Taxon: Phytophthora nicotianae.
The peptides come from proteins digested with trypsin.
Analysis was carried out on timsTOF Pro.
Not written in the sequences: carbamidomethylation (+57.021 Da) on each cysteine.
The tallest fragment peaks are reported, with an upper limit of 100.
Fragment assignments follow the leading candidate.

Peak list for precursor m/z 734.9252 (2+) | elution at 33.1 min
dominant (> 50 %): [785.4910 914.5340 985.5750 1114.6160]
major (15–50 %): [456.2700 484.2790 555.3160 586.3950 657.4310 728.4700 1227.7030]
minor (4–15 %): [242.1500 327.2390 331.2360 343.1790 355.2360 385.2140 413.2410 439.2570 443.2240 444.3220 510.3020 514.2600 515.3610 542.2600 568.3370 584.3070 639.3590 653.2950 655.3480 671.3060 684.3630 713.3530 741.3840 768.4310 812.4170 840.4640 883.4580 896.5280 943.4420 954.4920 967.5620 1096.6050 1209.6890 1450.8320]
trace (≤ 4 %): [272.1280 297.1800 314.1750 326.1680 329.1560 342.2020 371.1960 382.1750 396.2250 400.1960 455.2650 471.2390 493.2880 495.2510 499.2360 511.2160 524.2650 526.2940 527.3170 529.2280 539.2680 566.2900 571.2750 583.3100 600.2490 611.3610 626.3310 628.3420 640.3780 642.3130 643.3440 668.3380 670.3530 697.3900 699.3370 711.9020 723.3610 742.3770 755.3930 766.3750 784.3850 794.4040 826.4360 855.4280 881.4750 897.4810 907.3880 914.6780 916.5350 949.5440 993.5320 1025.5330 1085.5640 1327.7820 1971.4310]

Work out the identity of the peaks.
331.2360 -> y3 | 444.3220 -> y4 | 515.3610 -> y5 | 586.3950 -> y6 | 657.4310 -> y7 | 728.4700 -> y8 | 785.4910 -> y9 | 914.5340 -> y10 | 985.5750 -> y11 | 493.2880 -> y11++ | 1114.6160 -> y12 | 1227.7030 -> y13 | 242.1500 -> b3 | 355.2360 -> b4 | 484.2790 -> b5 | 555.3160 -> b6 | 684.3630 -> b7 | 741.3840 -> b8 | 812.4170 -> b9 | 883.4580 -> b10 | 954.4920 -> b11 | 1025.5330 -> b12 | 896.5280 -> y10-H2O | 967.5620 -> y11-H2O | 1096.6050 -> y12-H2O | 1209.6890 -> y13-H2O | 794.4040 -> b9-H2O | 327.2390 -> a4 | 314.1750 -> int. LEA | 342.2020 -> int. VLE | 413.2410 -> int. AVLE

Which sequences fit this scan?
AAVLEAEGAAAAILAK, probability 99%